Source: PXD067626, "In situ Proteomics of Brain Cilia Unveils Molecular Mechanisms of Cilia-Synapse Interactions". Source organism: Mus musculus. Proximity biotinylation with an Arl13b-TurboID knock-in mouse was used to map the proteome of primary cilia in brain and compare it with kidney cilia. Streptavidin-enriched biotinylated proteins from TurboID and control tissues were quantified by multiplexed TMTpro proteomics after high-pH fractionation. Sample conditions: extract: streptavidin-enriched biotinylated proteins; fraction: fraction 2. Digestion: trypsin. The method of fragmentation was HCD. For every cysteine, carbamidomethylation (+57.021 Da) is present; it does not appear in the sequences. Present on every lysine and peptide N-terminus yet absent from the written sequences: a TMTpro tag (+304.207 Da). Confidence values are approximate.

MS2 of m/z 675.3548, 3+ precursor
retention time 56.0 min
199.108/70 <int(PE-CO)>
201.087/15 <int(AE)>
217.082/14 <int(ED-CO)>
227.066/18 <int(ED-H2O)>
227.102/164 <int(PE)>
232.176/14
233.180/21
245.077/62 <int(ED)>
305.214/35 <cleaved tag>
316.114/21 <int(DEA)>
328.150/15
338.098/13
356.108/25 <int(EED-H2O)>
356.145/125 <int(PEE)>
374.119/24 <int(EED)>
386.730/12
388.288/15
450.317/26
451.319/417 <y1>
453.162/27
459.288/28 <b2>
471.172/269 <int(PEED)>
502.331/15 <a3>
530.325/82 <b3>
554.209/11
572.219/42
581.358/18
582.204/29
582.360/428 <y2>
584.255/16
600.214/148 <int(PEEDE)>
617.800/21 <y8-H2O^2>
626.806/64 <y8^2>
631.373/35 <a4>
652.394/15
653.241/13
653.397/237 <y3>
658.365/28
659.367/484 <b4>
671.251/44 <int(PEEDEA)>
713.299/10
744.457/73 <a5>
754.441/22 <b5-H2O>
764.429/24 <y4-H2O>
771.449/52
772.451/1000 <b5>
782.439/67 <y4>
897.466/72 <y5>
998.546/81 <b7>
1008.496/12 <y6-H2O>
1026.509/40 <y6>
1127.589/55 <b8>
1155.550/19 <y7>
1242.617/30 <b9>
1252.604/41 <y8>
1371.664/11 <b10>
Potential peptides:
1) PGAELPEEDEAMK (near certain)
Formula: C75[13C]14H144N16[15N]4O30S
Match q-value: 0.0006
Organism: Mus musculus
Neutral mass: 2023.043 Da
Order not fixed by the main ion series: P1-G2